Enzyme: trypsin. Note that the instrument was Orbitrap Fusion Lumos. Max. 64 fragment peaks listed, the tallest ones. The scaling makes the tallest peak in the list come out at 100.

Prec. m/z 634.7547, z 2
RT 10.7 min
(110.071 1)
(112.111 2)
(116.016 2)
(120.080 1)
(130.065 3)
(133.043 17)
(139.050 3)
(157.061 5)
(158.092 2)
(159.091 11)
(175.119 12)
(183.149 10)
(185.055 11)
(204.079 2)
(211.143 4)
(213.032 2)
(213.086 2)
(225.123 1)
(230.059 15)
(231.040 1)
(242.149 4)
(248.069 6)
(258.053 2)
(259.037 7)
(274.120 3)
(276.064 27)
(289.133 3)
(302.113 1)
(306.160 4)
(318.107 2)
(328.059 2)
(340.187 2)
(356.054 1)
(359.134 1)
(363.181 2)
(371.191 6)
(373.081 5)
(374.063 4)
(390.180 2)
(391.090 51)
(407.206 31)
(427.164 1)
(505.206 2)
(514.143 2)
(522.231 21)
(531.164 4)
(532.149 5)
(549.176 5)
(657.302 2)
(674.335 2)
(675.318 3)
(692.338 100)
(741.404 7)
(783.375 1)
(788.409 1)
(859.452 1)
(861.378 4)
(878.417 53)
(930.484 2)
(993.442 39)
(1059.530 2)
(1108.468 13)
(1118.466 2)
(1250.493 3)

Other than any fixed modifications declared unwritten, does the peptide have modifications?
Yes. Modification list: carbamidomethylation on C1.

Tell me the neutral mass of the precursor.
Computed: 1267.495 Da. Method: (m/z − 1.00728) × 2.

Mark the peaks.
a1 at 133.043 | y1-NH3 at 158.092 | imm(W) at 159.091 | y1 at 175.119 | a2 at 248.069 | b2-H2O at 258.053 | DW-CO internal at 274.120 | b2 at 276.064 | y2-NH3 at 289.133 | DW internal at 302.113 | y2 at 306.160 | DWG internal at 359.134 | b3-H2O at 373.081 | y3-NH3 at 390.180 | b3 at 391.090 | y3 at 407.206 | y4-NH3 at 505.206 | y4 at 522.231 | y6 at 692.338 | y7 at 878.417 | y8 at 993.442 | y9 at 1108.468

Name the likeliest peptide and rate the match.
1. C(+57.02)DDWGLDTMR [99%]

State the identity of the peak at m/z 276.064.
m/z 276.064 = b2; the first 2 residues (CD), charge 1+.